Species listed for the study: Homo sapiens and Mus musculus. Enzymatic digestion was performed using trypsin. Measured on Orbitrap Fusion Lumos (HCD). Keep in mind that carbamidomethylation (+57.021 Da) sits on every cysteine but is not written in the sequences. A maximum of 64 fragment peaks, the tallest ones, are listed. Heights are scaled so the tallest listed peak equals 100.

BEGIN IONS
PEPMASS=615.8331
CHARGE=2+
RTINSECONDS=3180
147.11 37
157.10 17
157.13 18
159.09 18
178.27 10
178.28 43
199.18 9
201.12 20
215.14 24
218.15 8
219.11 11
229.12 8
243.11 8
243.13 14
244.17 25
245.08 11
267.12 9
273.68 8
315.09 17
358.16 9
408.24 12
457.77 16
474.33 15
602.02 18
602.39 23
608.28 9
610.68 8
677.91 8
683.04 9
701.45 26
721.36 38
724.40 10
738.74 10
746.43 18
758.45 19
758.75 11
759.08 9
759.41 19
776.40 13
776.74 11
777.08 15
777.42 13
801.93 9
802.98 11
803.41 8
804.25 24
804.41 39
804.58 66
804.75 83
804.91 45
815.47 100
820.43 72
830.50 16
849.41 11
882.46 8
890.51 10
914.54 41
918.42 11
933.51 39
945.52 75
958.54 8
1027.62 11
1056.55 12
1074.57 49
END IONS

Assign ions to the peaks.
147.11: y1+ | 474.33: y4+ | 602.39: y5+ | 701.45: y6+ | 830.50: y7+ | 945.52: y8+ | 1074.57: y9+ | 157.10: b1+ | 1056.55: y9-H2O+

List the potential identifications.
[+43.0058]-LEDEVQTLLK
Conf.: 85%

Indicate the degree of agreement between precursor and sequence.
The error is +1.1 ppm relative to the theoretical m/z of 615.8324.

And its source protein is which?
HAUS augmin-like complex subunit 3 (HAUS3, Q68CZ6, Homo sapiens), residues 102 to 111.

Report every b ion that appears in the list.
b1.

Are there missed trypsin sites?
The peptide contains none.